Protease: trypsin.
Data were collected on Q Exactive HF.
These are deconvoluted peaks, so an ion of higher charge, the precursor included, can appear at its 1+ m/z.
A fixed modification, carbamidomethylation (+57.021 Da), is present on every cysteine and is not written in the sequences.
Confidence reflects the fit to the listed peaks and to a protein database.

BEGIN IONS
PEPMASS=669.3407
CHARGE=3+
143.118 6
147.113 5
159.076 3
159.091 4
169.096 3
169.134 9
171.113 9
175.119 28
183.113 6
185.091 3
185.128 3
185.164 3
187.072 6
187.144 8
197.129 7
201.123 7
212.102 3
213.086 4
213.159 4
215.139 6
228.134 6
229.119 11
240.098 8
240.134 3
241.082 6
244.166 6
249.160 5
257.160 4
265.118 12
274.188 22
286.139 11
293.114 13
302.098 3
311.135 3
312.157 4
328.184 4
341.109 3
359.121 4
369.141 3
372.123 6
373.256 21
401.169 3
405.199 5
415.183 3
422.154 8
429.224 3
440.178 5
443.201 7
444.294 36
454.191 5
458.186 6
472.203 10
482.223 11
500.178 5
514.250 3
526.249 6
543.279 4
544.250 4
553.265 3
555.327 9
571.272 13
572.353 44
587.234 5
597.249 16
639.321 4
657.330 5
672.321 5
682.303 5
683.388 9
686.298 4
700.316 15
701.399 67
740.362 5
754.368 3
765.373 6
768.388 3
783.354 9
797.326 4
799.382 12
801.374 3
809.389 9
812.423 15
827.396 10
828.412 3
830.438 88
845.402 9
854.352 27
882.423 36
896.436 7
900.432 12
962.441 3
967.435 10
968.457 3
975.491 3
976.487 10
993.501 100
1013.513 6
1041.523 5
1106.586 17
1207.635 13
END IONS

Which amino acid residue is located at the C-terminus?
Arginine, i.e. R.

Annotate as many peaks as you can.
175.119 (y(1)); 274.188 (y(2)); 373.256 (y(3)); 444.294 (y(4)); 572.353 (y(5)); 701.399 (y(6)); 830.438 (y(7)); 993.501 (y(8)); 1106.586 (y(9)); 1207.635 (y(10)); 171.113 (b(2)); 286.139 (b(3)); 472.203 (b(5)); 571.272 (b(6)); 700.316 (b(7)); 799.382 (b(8)); 900.432 (b(9)); 1013.513 (b(10)); 257.160 (y(2)-NH3); 555.327 (y(5)-NH3); 683.388 (y(6)-H2O); 812.423 (y(7)-H2O); 975.491 (y(8)-H2O); 454.191 (b(5)-H2O); 553.265 (b(6)-H2O); 682.303 (b(7)-H2O); 882.423 (b(9)-H2O); 143.118 (a(2)); 543.279 (a(6)); 672.321 (a(7)); 159.076 (internal GE-CO); 183.113 (internal VT-H2O); 187.072 (internal GE); 187.144 (internal TL-CO); 197.129 (internal TL-H2O); 201.123 (internal VT); 215.139 (internal TL); 229.119 (internal EV); 265.118 (internal YE-CO); 293.114 (internal YE); 302.098 (internal DGE); 359.121 (internal GDGE); 401.169 (internal DGEV); 415.183 (internal GEVE); 422.154 (internal YEE); 458.186 (internal EEQA)

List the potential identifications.
LGDGEVEVTLYEEQAVVR - firm, 99%

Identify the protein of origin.
PRC-barrel domain protein (SRIMR7_11620, A0ABY3YY85), residues 241 to 258.